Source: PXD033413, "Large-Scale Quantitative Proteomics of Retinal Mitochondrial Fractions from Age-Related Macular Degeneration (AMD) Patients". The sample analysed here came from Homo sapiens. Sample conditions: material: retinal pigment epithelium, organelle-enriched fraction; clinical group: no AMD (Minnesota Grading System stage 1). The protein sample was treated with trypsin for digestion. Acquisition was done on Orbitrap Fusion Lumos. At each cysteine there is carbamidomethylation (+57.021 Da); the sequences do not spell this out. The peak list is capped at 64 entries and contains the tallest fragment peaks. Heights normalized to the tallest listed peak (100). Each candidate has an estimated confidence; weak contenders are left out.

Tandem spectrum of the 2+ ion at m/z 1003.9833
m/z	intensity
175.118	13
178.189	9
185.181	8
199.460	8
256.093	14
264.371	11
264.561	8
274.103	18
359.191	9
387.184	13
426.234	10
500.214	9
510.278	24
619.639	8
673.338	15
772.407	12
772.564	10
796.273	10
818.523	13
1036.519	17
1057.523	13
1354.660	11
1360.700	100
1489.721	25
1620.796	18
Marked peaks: y1 175.118, b3-18 256.093, b3 274.103, a4 359.191, b4 387.184, int(PNLT) 426.234, b5-18 500.214, y4 510.278, y5 673.338, y6 772.407, y8 1036.519, y11 1360.700, y12 1489.721, y13 1620.796
First choice: ASDIMEPNLTYVYPHTR [near certain]
Mods: none
Theoretical neutral mass: 2005.9568 Da
Precursor mass error: -2.3 ppm
Matched intensity: 73%
Protein match: H(+)/Cl(-) exchange transporter 6 (CLCN6, P51797)
Protein positions: 601-617
Neutral mass: 2005.952 Da
Residues the ladder does not order: A1-D3, P7-L9, T10-Y11, P14-T16